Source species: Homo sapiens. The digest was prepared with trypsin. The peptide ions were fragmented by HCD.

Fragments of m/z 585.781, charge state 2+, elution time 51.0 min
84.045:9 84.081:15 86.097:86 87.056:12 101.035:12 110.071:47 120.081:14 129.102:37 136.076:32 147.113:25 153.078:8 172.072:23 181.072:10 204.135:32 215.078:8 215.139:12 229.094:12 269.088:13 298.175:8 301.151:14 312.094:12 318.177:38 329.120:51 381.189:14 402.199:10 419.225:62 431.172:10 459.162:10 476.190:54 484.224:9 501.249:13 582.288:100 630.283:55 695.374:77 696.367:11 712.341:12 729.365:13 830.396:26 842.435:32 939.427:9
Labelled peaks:
  147.113 y1
  204.135 y2
  318.177 y3
  419.225 y4
  582.288 y5
  695.374 y6
  842.435 y7
  101.035 b1
  215.078 b2
  329.120 b3
  476.190 b4
  129.102 y1-H2O
  301.151 y3-NH3
  402.199 y4-NH3
  312.094 b3-NH3
  459.162 b4-NH3
  172.072 int(NG)
  229.094 int(NN)
  84.081 immonium K-NH3
  86.097 immonium L/I
  87.056 immonium N
  120.081 immonium F
  136.076 immonium Y
Proposed peptide: (carb)-GNNFLYTNGK [high]
Chemical formula: C51H75N15O17 | Cleavages seen: 9 of 9 | Taxon: Homo sapiens | Precursor neutral mass: 1169.547 Da | Order taken from the database: none